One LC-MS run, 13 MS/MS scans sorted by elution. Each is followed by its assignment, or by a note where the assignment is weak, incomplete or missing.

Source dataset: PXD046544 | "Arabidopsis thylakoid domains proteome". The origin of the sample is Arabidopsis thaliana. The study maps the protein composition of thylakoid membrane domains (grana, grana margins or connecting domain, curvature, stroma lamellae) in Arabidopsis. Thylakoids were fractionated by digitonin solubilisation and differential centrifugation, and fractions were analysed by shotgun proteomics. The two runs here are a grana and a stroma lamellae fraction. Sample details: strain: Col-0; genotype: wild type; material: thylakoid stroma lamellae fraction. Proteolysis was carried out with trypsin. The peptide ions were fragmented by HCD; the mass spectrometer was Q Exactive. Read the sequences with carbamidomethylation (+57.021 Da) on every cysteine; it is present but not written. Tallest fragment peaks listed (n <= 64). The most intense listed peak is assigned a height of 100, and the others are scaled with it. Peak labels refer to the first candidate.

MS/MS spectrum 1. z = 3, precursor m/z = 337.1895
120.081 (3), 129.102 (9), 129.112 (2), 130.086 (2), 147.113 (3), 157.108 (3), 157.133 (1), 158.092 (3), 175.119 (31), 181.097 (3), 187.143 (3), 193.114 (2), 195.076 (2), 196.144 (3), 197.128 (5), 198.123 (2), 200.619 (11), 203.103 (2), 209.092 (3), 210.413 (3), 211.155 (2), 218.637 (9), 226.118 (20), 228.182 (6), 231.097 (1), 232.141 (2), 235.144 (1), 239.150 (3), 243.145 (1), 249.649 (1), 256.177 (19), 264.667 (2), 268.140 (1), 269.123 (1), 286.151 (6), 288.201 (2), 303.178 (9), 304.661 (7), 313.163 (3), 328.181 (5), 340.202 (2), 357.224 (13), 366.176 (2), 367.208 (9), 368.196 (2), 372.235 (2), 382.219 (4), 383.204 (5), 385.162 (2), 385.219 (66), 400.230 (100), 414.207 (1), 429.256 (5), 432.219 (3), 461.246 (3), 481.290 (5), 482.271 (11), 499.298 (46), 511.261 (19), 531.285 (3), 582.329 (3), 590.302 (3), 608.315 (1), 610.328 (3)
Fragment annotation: 175.12 [y1 +R]; 303.18 [y2 +Q]; 400.23 [y3 +P]; 200.62 [y3^2]; 256.18 [b2 +RV]; 385.22 [b3 +E]; 193.11 [b3^2]; 482.27 [b4 +P]; 610.33 [b5 +Q]; 157.11 [y1-H2O]; 158.09 [y1-NH3]; 286.15 [y2-NH3]; 382.22 [y3-H2O]; 383.20 [y3-NH3]; 511.26 [y4-NH3]; 608.32 [y5-NH3]; 304.66 [y5-NH3^2]; 239.15 [b2-NH3]; 120.08 [b2-NH3^2]; 367.21 [b3-H2O]; 368.20 [b3-NH3]; 129.11 [a1]; 228.18 [a2]; 357.22 [a3]; 198.12 [int. PQ-CO]; 226.12 [int. PQ]
Proposed peptide: RVEPQPQR (very strong)

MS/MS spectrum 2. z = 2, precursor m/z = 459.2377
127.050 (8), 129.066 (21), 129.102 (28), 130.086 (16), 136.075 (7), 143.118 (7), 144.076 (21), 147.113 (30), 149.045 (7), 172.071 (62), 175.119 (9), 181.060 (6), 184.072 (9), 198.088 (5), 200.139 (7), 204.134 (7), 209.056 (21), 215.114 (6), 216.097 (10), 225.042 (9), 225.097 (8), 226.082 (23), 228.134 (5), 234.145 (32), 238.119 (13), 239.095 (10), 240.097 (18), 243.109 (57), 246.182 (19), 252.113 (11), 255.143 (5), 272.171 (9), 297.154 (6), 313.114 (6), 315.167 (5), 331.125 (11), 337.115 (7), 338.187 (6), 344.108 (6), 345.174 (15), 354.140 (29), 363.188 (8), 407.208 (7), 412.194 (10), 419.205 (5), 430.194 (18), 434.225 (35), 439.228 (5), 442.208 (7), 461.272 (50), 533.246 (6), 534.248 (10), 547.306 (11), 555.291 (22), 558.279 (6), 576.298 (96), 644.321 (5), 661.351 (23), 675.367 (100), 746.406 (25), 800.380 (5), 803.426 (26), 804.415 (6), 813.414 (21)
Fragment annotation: 147.11 [y1 +K]; 246.18 [y2 +V]; 461.27 [y4 +SQ]; 576.30 [y5 +D]; 675.37 [y6 +V]; 338.19 [y6^2]; 746.41 [y7 +A]; 803.43 [y8 +G]; 172.07 [b2 +NG]; 243.11 [b3 +A]; 129.10 [y1-H2O]; 130.09 [y1-NH3]; 225.10 [b3-H2O]; 226.08 [b3-NH3]; 144.08 [a2]; 215.11 [a3]; 129.07 [int. GA]; 198.09 [int. SQ-H2O]; 200.14 [int. QV-CO]; 216.10 [int. SQ]; 228.13 [int. QV]; 297.15 [int. SQV-H2O]; 313.11 [int. DSQ-H2O]; 315.17 [int. SQV]; 331.13 [int. DSQ]; 430.19 [int. VDSQ]
Proposed peptide: NGAVDSQVK (very strong)

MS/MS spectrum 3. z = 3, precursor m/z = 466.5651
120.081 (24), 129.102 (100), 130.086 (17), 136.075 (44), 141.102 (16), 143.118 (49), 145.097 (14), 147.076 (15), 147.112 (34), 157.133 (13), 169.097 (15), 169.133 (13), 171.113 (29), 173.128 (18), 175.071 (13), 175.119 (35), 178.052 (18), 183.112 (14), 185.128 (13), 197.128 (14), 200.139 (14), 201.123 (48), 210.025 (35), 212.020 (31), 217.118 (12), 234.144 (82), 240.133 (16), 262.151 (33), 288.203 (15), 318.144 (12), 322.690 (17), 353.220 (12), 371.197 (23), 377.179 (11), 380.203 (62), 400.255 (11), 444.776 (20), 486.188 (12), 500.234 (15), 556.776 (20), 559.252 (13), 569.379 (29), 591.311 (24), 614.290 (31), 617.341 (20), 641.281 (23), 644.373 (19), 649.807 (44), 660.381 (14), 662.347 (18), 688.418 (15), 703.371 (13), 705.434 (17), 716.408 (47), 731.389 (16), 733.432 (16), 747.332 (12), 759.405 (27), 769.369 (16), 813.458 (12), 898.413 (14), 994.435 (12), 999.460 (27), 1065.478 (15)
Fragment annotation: 147.11 [y1 +K]; 234.14 [y2 +S]; 641.28 [y5 +YED]; 769.37 [y6 +K]; 898.41 [y7 +E]; 999.46 [y8 +T]; 500.23 [y8^2]; 556.78 [y9^2 +L]; 614.29 [y10^2 +D]; 649.81 [y11^2 +A]; 171.11 [b2 +VA]; 129.10 [y1-H2O]; 130.09 [y1-NH3]; 217.12 [y2-NH3]; 143.12 [a2]; 136.08 [immonium Y]
Proposed peptide: VADLTEKYEDSK (very strong)

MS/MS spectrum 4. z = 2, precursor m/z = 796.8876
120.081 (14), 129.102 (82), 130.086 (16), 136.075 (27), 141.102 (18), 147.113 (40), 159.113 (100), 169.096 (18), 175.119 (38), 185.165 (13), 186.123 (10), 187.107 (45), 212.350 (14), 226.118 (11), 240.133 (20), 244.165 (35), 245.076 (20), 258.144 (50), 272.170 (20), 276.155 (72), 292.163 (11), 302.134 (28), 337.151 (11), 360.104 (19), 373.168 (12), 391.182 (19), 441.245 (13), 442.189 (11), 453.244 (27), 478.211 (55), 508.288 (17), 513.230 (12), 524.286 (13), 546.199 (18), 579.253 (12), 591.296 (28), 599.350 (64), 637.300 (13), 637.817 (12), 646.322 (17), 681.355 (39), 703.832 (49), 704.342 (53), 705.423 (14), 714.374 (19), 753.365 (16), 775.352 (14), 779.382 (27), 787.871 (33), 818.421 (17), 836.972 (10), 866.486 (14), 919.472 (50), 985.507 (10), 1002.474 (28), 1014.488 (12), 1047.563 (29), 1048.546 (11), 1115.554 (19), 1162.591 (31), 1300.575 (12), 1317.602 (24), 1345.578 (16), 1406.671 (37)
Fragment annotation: 147.11 [y1 +K]; 276.16 [y2 +E]; 391.18 [y3 +D]; 478.21 [y4 +S]; 591.30 [y5 +L]; 818.42 [y7 +NL]; 919.47 [y8 +T]; 1047.56 [y9 +K]; 524.29 [y9^2]; 1162.59 [y10 +D]; 646.32 [y11^2 +E]; 1406.67 [y12 +D]; 703.83 [y12^2]; 753.37 [y13^2 +V]; 187.11 [b2 +SV]; 302.13 [b3 +D]; 546.20 [b5 +ED]; 775.35 [b7 +KT]; 1002.47 [b9 +NL]; 1115.55 [b10 +L]; 1317.60 [b12 +SD]; 129.10 [y1-H2O]; 130.09 [y1-NH3]; 258.14 [y2-H2O]; 373.17 [y3-H2O]; 637.82 [y11-NH3^2]; 169.10 [b2-H2O]; 1300.58 [b12-NH3]; 159.11 [a2]; 787.87 [prec-H2O^2]; 245.08 [int. DE]; 360.10 [int. DED]
Proposed peptide: SVDEDKTNLLSDEK (very strong)

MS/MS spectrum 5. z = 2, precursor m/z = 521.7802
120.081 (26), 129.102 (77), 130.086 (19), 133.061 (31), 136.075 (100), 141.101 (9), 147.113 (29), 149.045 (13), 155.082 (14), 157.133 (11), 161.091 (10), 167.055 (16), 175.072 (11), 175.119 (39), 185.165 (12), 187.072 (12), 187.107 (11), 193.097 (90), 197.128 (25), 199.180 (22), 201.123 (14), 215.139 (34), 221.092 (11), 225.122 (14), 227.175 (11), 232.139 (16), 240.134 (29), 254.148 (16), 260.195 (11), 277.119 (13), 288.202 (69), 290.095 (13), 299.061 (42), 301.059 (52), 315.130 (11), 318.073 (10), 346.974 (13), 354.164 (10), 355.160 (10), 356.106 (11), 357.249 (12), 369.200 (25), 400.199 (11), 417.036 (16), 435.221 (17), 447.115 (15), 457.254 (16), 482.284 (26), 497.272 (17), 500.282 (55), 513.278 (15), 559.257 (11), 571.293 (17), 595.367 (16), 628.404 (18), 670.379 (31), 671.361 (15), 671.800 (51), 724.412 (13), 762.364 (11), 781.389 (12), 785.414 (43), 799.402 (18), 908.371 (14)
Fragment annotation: 175.12 [y1 +R]; 288.20 [y2 +L]; 500.28 [y4 +PD]; 670.38 [y6 +GI]; 785.41 [y7 +D]; 457.25 [y8^2 +K]; 240.13 [b2-H2O]; 355.16 [b3-H2O]
Proposed peptide: EKDGIPDLR (strong)

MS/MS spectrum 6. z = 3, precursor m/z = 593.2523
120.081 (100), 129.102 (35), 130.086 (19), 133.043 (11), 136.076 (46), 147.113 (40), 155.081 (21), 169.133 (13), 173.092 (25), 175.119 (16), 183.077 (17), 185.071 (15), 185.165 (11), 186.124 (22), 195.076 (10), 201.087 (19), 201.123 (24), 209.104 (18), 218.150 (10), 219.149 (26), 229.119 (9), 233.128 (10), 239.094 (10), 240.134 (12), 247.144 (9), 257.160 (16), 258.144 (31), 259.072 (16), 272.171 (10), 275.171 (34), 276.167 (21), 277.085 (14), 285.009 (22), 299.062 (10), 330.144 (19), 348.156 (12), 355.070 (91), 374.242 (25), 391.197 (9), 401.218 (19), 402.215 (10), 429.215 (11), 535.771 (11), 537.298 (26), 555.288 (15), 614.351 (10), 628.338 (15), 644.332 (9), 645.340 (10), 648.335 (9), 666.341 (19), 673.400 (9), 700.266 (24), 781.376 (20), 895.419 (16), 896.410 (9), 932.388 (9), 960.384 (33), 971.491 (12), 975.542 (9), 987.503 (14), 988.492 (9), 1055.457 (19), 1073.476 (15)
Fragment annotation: 147.11 [y1 +K]; 275.17 [y2 +Q]; 374.24 [y3 +V]; 537.30 [y4 +Y]; 666.34 [y5 +E]; 781.38 [y6 +D]; 391.20 [y6^2]; 895.42 [y7 +N]; 1055.46 [y8 +C]; 201.09 [b2 +EA]; 348.16 [b3 +F]; 129.10 [y1-H2O]; 130.09 [y1-NH3]; 257.16 [y2-H2O]; 258.14 [y2-NH3]; 648.34 [y5-H2O]; 183.08 [b2-H2O]; 330.14 [b3-H2O]; 429.22 [b4-H2O]; 173.09 [a2]; 201.12 [int. VE-CO]; 219.15 [int. FV-CO]; 229.12 [int. VE]; 247.14 [int. FV]; 277.09 [int. EM[Oxidation]]; 120.08 [immonium F]; 133.04 [immonium C(cam)]; 136.08 [immonium Y]
Proposed peptide: EAFVEM[Oxidation]CNDEYVQK (very strong)

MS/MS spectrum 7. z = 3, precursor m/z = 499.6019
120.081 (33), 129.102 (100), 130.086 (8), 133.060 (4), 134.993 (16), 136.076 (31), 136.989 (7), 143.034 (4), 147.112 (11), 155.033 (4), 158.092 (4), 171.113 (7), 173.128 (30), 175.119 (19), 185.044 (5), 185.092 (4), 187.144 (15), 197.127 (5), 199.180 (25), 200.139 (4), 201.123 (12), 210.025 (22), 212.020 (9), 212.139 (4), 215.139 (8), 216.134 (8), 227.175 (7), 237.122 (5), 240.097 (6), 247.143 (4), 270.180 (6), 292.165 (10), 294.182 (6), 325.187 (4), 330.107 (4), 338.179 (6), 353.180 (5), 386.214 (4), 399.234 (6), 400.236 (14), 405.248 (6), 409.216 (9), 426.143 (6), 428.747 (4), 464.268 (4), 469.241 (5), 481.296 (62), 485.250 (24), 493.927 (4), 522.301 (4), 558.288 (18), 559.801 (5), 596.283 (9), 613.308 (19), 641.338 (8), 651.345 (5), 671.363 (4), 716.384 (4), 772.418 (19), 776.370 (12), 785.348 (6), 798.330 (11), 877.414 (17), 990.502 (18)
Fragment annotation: 175.12 [y1 +R]; 338.18 [y2 +Y]; 485.25 [y3 +F]; 613.31 [y4 +Q]; 776.37 [y5 +Y]; 877.41 [y6 +T]; 990.50 [y7 +I]; 559.80 [y8^2 +K]; 641.34 [y9^2 +Y]; 216.13 [b2 +SK]; 158.09 [y1-NH3]; 596.28 [y4-NH3]; 493.93 [prec-NH3^3]; 405.25 [int. YKI]; 120.08 [immonium F]; 136.08 [immonium Y]
Proposed peptide: SKYKITYQFYR (very strong)

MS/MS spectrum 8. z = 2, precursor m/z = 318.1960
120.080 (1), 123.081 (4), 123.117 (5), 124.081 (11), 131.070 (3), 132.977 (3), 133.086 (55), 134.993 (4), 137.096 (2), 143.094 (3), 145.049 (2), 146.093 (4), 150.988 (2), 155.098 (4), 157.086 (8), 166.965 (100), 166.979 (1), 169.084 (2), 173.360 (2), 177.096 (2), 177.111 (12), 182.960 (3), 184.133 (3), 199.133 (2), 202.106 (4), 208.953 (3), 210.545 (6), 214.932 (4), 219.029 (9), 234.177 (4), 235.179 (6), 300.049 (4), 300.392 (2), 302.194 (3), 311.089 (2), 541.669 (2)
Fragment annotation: none made
Proposed peptide: no peptide assigned

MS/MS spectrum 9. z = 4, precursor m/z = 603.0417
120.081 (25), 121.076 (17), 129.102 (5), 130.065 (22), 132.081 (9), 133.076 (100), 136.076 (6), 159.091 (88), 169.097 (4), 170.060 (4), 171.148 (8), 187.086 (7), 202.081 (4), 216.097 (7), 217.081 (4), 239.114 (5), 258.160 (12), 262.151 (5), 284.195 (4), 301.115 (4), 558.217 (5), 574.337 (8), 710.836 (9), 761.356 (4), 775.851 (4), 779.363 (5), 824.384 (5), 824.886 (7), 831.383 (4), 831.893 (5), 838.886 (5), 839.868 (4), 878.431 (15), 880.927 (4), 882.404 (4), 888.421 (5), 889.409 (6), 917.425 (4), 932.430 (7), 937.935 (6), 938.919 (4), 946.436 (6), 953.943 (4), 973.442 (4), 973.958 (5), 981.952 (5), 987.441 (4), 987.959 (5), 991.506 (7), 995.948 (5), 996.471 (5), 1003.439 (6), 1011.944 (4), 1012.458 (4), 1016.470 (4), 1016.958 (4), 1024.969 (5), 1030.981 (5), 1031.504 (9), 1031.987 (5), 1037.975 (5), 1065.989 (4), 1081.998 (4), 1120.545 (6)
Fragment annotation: none made
Proposed peptide: no confident match

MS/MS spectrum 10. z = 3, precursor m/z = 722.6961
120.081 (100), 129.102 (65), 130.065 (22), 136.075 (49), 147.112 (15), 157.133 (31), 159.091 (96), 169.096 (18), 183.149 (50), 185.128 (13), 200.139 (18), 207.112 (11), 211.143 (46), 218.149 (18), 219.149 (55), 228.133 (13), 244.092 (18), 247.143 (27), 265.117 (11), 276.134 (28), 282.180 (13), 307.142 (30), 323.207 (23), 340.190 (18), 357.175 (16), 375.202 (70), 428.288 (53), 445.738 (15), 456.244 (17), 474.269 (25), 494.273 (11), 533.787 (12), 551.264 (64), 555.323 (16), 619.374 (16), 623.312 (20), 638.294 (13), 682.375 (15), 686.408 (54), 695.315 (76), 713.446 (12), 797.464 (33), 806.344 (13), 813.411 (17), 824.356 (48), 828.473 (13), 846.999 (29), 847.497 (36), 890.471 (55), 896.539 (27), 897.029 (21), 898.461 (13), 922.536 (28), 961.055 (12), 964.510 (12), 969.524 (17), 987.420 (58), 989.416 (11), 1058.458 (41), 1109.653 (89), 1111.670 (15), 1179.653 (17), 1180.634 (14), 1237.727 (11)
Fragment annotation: 147.11 [y1 +K]; 307.14 [y2 +C]; 551.26 [y4 +PF]; 276.13 [y4^2]; 638.29 [y5 +S]; 695.32 [y6 +G]; 824.36 [y7 +E]; 987.42 [y8 +Y]; 1058.46 [y9 +A]; 211.14 [b2 +LP]; 922.54 [b8]; 1179.65 [b10 +WA]; 129.10 [y1-H2O]; 806.34 [y7-H2O]; 183.15 [a2]; 323.21 [int. PPK]; 120.08 [immonium F]; 136.08 [immonium Y]; 159.09 [immonium W]
Proposed peptide: LPPKPLEFWAYEGSPFCK (very strong)
Likely also present: VFQVVGDALKPALDTALPIAK, charge 3, m/z 722.76; its peaks: 218.15 [y2]; 247.14 [b2]; 375.20 [b3]; 428.29 [y4]; 474.27 [b4]; 1109.65 [y11]

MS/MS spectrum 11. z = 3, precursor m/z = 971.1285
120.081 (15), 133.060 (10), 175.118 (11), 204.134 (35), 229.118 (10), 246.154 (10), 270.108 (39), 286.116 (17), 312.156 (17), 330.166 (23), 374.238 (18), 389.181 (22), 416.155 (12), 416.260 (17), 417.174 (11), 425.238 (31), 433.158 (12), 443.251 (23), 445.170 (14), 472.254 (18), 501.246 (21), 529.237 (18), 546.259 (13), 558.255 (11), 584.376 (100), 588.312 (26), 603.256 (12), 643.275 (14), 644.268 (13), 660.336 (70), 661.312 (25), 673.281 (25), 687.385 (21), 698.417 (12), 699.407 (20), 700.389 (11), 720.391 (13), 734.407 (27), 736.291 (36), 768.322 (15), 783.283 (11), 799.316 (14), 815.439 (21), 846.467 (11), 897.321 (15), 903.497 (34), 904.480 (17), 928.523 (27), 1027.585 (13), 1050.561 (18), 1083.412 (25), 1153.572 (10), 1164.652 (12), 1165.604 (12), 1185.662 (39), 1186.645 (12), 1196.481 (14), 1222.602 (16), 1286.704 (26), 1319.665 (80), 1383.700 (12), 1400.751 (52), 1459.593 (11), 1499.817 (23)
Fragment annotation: none made
Proposed peptide: unassigned
Seems to contain ions of: EVTIVNTGTVLQVGDGIAR, charge 2, m/z 971.53; its peaks: 175.12 [y1]; 229.12 [b2]; 246.15 [y2]; 330.17 [b3]; 416.26 [y4]; 443.25 [b4]; 588.31 [y6]; 815.44 [y8]; 928.52 [y9]; 1027.59 [y10]; 1185.66 [y12]; 1286.70 [y13]; 1400.75 [y14]; 1499.82 [y15]

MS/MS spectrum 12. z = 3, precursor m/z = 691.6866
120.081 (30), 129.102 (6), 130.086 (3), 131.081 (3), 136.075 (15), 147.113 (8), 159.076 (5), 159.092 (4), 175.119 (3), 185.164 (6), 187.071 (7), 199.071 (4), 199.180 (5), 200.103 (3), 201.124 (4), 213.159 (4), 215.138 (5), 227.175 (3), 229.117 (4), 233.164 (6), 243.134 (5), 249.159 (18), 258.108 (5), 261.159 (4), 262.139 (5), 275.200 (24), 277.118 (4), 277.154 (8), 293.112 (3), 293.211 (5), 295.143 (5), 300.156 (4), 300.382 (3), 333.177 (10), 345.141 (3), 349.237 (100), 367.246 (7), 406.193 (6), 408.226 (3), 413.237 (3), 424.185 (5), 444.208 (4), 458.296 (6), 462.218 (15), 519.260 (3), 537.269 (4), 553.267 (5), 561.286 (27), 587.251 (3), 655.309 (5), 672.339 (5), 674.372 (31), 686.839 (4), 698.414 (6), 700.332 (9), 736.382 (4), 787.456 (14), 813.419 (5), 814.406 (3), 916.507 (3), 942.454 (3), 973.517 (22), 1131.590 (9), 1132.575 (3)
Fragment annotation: 147.11 [y1 +K]; 262.14 [y2 +D]; 333.18 [y3 +A]; 462.22 [y4 +E]; 561.29 [y5 +V]; 674.37 [y6 +L]; 787.46 [y7 +I]; 916.51 [y8 +E]; 973.52 [y9 +G]; 1131.59 [y11 +SA]; 277.15 [b2 +LY]; 406.19 [b3 +E]; 553.27 [b4 +F]; 700.33 [b5 +F]; 813.42 [b6 +L]; 942.45 [b7 +E]; 129.10 [y1-H2O]; 130.09 [y1-NH3]; 444.21 [y4-H2O]; 249.16 [a2]; 672.34 [a5]; 131.08 [int. SA-CO]; 159.08 [int. SA]; 185.16 [int. LV-CO]; 187.07 [int. GE]; 199.18 [int. IL-CO]; 201.12 [int. VE-CO]; 213.16 [int. LV]; 215.14 [int. LE-CO]; 227.18 [int. IL]; 229.12 [int. VE]; 233.16 [int. FL-CO]; 243.13 [int. LE]; 258.11 [int. AGE]; 261.16 [int. FL]; 277.12 [int. EF]; 293.11 [int. YE]; 295.14 [int. FF]; 300.16 [int. GEI]; 345.14 [int. ESAG]; 408.23 [int. FFL]; 413.24 [int. GEIL]; 424.19 [int. EFF]; 537.27 [int. EFFL]; 587.25 [int. YEFF]; 120.08 [immonium F]; 136.08 [immonium Y]
Proposed peptide: LYEFFLESAGEILVEADK (very strong)

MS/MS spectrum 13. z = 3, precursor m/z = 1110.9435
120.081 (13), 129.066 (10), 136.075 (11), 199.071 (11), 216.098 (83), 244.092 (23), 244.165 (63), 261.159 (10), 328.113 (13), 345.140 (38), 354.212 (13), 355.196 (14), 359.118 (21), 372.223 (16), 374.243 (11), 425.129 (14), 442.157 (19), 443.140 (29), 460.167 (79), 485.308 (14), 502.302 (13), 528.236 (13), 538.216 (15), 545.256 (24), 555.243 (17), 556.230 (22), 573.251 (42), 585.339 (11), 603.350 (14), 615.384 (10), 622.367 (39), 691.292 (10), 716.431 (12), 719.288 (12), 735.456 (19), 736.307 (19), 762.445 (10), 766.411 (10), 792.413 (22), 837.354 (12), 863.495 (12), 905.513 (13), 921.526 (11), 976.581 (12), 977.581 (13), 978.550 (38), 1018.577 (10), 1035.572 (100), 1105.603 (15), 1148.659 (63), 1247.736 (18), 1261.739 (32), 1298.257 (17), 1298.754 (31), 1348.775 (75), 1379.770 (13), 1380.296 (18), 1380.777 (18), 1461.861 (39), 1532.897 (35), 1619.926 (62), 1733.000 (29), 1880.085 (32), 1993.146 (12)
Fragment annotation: 244.17 [y2 +PK]; 372.22 [y3 +Q]; 485.31 [y4 +L]; 622.37 [y5 +H]; 735.46 [y6 +L]; 921.53 [y7 +W]; 978.55 [y8 +G]; 1035.57 [y9 +G]; 1148.66 [y10 +I]; 1261.74 [y11 +L]; 1348.78 [y12 +S]; 1461.86 [y13 +L]; 1532.90 [y14 +A]; 1619.93 [y15 +S]; 1733.00 [y16 +L]; 1880.09 [y17 +F]; 1993.15 [y18 +L]; 1247.74 [y23^2]; 1298.26 [y24^2 +T]; 1379.77 [y25^2 +Y]; 216.10 [b2 +TN]; 345.14 [b3 +E]; 460.17 [b4 +D]; 573.25 [b5 +L]; 736.31 [b6 +Y]; 837.35 [b7 +T]; 354.21 [y3-H2O]; 355.20 [y3-NH3]; 199.07 [b2-NH3]; 328.11 [b3-NH3]; 442.16 [b4-H2O]; 443.14 [b4-NH3]; 555.24 [b5-H2O]; 556.23 [b5-NH3]; 719.29 [b6-NH3]; 545.26 [a5]; 129.07 [int. GA]; 244.09 [int. NE]; 261.16 [int. LF]; 359.12 [int. NED]; 374.24 [int. LFL]; 120.08 [immonium F]; 136.08 [immonium Y]; 1298.75 [y24^2 isotope]
Proposed peptide: TNEDLYTGALFLLFLSALSLIGGWLHLQPK (very strong)